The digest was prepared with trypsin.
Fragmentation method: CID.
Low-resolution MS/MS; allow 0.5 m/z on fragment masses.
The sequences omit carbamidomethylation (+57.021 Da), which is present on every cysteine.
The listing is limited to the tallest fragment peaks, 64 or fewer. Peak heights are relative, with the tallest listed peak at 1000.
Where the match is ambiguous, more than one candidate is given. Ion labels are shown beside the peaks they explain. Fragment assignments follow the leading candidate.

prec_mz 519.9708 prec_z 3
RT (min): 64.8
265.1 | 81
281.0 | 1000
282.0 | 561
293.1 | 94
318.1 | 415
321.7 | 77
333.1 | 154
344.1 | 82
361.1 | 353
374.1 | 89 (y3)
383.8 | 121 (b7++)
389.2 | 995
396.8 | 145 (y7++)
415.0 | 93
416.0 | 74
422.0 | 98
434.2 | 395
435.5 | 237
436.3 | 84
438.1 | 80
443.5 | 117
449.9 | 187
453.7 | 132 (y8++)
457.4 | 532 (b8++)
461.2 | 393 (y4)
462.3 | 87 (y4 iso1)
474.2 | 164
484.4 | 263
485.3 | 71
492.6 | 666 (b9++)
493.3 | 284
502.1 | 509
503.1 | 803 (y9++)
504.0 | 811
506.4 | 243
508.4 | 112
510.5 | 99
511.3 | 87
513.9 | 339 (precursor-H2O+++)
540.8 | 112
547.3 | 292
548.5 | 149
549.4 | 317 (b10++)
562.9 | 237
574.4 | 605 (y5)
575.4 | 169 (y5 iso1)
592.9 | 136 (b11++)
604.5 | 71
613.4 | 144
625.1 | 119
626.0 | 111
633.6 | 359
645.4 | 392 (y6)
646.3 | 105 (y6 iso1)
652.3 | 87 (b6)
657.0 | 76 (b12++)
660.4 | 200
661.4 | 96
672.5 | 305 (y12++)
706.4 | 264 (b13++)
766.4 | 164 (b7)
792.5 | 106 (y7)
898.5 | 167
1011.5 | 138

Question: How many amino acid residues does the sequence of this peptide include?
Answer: Number of residues: 14.

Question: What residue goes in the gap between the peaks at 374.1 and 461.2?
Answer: A gap of 87.1 fits serine (S), residue mass 87.0.

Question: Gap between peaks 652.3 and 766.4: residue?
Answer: The step is 114.1; asparagine (N) has residue mass 114.0 and matches it.

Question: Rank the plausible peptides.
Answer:
#1 DVKPIVNFALSQVK, probability 99%

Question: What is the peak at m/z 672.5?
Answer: The ion y12++ gives the peak at m/z 672.5; it corresponds to the last 12 residues (KPIVNFALSQVK), charge 2+.

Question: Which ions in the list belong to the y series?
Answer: y3, y4, y5, y6, y7, y8, y9 and y12.